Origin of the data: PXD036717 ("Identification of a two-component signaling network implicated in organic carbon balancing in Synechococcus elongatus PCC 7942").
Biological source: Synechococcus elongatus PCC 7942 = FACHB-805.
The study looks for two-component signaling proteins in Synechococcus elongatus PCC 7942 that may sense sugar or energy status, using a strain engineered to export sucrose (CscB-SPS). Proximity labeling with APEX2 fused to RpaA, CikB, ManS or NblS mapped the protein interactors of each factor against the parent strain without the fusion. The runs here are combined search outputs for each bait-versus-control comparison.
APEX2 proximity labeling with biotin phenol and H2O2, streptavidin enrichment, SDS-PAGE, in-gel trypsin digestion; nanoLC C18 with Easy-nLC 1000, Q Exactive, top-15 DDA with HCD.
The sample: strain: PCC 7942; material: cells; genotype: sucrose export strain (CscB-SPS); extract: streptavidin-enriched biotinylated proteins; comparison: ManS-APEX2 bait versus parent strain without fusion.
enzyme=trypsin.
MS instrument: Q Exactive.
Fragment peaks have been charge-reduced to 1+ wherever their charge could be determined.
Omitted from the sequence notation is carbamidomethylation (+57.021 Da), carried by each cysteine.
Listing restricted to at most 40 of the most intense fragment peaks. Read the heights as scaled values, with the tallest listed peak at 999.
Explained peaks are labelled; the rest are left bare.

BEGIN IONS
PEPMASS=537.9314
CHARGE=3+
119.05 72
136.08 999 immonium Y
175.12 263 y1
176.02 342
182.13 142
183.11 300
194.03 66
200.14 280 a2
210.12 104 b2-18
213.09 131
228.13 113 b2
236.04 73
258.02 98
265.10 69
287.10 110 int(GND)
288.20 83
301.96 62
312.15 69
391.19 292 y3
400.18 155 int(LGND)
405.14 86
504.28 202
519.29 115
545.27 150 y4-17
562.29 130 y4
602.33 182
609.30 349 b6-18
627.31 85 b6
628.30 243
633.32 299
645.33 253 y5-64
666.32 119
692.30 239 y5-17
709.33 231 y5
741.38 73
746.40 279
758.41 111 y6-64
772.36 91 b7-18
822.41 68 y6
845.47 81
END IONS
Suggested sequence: QVLGNDYIM[+15.9949]K[+43.0058]SER
Assignment confidence: very likely
PTMs: oxidation on M9 and carbamylation on K10 | Theoretical neutral mass: 1610.7723 Da | Mass error: +0.1 ppm | Intensity explained: 56% | Backbone bonds with an ion: 7 of 12 | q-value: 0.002